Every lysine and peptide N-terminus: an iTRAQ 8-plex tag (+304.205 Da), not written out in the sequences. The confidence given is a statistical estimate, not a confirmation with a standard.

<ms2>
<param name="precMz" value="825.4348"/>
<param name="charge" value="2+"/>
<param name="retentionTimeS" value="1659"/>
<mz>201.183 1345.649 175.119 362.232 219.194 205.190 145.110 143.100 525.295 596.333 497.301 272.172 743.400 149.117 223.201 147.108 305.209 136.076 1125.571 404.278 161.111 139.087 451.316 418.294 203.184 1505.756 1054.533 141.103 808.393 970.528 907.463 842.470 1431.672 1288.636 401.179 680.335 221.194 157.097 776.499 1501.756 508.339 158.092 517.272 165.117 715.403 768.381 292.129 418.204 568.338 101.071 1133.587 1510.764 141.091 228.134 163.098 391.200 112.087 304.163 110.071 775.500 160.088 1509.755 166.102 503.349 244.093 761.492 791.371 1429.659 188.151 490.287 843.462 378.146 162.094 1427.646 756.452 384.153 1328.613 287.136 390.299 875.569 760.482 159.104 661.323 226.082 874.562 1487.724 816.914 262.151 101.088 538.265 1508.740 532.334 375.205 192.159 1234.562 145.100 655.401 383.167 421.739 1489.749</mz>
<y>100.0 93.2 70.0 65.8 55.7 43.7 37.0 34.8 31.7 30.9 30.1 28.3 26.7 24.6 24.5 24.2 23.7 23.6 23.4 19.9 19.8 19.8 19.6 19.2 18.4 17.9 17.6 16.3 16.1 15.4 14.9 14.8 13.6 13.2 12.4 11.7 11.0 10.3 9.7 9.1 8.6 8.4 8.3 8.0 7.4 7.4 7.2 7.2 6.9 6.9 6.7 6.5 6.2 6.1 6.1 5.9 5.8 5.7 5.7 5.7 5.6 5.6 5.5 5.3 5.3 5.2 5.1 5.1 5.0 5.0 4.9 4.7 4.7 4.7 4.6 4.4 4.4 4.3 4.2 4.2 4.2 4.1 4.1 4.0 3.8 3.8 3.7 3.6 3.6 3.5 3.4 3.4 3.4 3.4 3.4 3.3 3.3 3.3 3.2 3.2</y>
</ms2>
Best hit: GYAFVQYVNER, probability 99%
PTMs: only the fixed ones
Chemical formula: C69[13C]7H112N19[15N]O21
Precursor mass error: +2.1 ppm
Matched intensity: 37%
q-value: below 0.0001
Order not shown by the fragments: none
Fragment assignments: 101.071 = immonium Q, 112.087 = immonium R-NH3, 136.076 = immonium Y, 158.092 = y1-NH3, 175.119 = y1, 287.136 = y2-NH3, 304.163 = y2, 305.209 = whole tag, 362.232 = b1, 375.205 = internal FVQ, 391.200 = internal VQY, 401.179 = y3-NH3, 418.204 = y3, 497.301 = a2, 517.272 = y4, 525.295 = b2, 538.265 = internal FVQY, 568.338 = a3, 596.333 = b3, 680.335 = y5, 715.403 = a4, 743.400 = b4, 791.371 = y6-NH3, 808.393 = y6, 816.914 = p-NH3^2, 842.470 = b5, 907.463 = y7, 970.528 = b6, 1054.533 = y8, 1125.571 = y9, 1133.587 = b7, 1288.636 = y10

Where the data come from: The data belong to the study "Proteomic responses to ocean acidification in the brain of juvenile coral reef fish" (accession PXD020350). Material from Acanthochromis polyacanthus was analysed. Experimental condition: material: whole brain; time: juvenile, 5 weeks old; extract: protein, tryptic peptides, SCX fractionated; mixed channels: control and elevated CO2 (short-term, long-term, inter-generational) for sensitive and tolerant parental phenotypes. The proteins were cleaved with trypsin. Analysis was carried out on Q Exactive HF.